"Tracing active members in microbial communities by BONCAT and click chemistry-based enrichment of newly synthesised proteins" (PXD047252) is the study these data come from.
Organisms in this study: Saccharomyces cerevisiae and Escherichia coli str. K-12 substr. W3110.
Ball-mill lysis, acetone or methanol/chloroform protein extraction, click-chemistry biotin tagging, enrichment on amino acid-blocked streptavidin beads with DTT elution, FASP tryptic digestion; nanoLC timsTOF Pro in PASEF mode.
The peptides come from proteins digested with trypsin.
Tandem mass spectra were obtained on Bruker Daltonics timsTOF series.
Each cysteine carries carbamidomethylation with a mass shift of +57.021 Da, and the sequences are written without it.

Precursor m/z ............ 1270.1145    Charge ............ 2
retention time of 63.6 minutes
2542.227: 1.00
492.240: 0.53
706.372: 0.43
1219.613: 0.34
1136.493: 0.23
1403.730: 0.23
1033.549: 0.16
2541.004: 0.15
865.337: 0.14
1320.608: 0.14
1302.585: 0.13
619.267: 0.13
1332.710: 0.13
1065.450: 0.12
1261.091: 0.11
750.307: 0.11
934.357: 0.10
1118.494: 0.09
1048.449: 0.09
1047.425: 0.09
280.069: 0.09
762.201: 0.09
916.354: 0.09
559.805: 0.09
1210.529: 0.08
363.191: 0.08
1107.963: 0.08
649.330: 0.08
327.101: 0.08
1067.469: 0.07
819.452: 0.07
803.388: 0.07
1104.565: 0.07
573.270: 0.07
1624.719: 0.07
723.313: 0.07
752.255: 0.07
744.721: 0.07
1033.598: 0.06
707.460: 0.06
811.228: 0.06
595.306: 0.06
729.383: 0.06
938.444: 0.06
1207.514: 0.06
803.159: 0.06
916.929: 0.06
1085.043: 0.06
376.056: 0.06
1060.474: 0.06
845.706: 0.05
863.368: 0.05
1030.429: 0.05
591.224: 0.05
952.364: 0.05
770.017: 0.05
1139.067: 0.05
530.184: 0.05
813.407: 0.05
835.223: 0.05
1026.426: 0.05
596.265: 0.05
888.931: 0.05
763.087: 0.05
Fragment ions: 492.240 -> y4, 706.372 -> y6 +TI, 819.452 -> y7 +I, 1033.549 -> y9 +DV, 1219.613 -> y11 +DA, 1332.710 -> y12 +L, 1403.730 -> y13 +A, 619.267 -> b5, 750.307 -> b6 +M, 865.337 -> b7 +D, 952.364 -> b8 +S, 1065.450 -> b9 +I, 1136.493 -> b10 +A, 1207.514 -> b11 +A, 1320.608 -> b12 +L, 729.383 -> y14-NH3++, 934.357 -> b8-H2O, 1302.585 -> b12-H2O, 1261.091 -> precursor-H2O++
Likeliest peptide: EFNDIMDSIAALDADVITIETSR - 99%
Mods: none | Cleavages seen: 12 of 22 | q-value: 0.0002 | Protein's organism: Escherichia coli | Specificity: one end was not made by the enzyme